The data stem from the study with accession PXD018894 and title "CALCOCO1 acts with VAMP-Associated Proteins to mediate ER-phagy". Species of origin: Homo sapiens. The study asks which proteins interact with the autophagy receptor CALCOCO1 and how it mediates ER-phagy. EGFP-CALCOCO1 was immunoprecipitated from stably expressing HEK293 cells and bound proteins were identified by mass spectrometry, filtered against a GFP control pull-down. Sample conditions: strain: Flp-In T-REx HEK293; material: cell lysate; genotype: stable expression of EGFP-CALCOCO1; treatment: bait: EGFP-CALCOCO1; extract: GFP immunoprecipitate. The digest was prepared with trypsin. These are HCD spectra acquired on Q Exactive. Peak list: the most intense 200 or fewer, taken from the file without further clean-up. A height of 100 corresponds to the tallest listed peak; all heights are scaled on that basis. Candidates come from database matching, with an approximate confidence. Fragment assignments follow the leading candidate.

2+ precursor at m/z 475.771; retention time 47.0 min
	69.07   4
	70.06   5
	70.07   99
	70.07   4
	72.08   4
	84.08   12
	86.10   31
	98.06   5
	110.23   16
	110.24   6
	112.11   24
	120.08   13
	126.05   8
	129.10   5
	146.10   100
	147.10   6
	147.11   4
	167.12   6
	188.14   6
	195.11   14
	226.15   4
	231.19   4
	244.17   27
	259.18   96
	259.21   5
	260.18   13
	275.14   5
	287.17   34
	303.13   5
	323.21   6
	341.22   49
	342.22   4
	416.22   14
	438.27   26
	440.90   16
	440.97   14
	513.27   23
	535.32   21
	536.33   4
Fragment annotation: 147.11 -> y1 +K, 244.17 -> y2 +P, 341.22 -> y3 +P, 438.27 -> y4 +P, 535.32 -> y5 +P, 287.17 -> b2 +(+26)-IF, 416.22 -> b3 +E, 513.27 -> b4 +P, 129.10 -> y1-18, 226.15 -> y2-18, 323.21 -> y3-18, 112.11 -> a1, 259.18 -> a2, 167.12 -> int. PP-28, 195.11 -> int. PP, 70.07 -> imm. P, 84.08 -> imm. K-17, 86.10 -> imm. L/I, 120.08 -> imm. F, 260.18 -> a2 M+1, 342.22 -> y3 M+1
What it could be:
* (+26)-IFEPPPPK, probability 90%
Theoretical neutral mass: 949.5273 Da; Intensity explained: 71%; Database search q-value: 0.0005; Stretches of unproven order: I1-F2